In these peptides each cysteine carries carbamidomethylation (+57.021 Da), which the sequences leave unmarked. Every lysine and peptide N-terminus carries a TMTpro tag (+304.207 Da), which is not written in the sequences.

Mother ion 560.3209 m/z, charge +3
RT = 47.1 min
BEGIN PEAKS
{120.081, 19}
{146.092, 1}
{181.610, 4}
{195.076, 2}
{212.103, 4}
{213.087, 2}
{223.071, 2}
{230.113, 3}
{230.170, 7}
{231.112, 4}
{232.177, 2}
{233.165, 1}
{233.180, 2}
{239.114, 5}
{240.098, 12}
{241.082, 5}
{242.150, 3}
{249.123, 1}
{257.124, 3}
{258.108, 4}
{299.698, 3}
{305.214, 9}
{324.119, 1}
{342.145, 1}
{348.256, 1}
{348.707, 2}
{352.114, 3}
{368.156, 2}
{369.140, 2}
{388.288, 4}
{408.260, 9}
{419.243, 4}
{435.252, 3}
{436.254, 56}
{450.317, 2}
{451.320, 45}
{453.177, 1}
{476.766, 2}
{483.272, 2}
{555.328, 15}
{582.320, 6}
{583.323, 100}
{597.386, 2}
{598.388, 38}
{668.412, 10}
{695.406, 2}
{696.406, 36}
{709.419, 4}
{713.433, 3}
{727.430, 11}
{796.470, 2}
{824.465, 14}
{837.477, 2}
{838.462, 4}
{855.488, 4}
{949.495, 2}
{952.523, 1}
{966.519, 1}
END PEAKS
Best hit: MFIQQEFK
Certainty: very high, 99%
Theoretical neutral mass: 1677.9409 Da
Share of listed intensity explained: 84%
Cleavages seen: 7 of 7
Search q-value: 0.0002
Source protein: Tripartite motif-containing protein 44 (TRIM44, Q96DX7)
Residues: 257-264
Protein's organism: Homo sapiens
Residues whose order the peaks leave open: none
Peak assignments:
| m/z | ion |
|---|---|
| 120.081 | immonium F |
| 230.113 | QE-CO internal |
| 240.098 | QE-H2O internal |
| 242.150 | IQ internal |
| 257.124 | QQ internal |
| 258.108 | QE internal |
| 299.698 | y2++ |
| 305.214 | cleaved tag |
| 408.260 | a1 |
| 419.243 | y4-H2O++ |
| 436.254 | b1 |
| 451.320 | y1 |
| 483.272 | y5-H2O++ |
| 555.328 | a2 |
| 583.323 | b2 |
| 598.388 | y2 |
| 668.412 | a3 |
| 696.406 | b3 |
| 709.419 | y3-H2O |
| 727.430 | y3 |
| 796.470 | a4 |
| 824.465 | b4 |
| 837.477 | y4-H2O |
| 838.462 | y4-NH3 |
| 855.488 | y4 |
| 952.523 | b5 |
| 966.519 | y5-NH3 |

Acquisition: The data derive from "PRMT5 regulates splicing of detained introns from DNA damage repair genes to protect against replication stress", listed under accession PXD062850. The material is from Homo sapiens. The study asks why Merkel cell carcinoma cells are sensitive to PRMT5 inhibition. Cells were treated with a PRMT5 inhibitor for 4, 8 or 12 days and profiled by multiplexed TMT proteomics, alongside CRISPR screening and transcriptome analysis of detained intron splicing. Experimental condition: material: Merkel cell carcinoma cells. Digested with trypsin. Acquisition: HCD on Orbitrap Eclipse.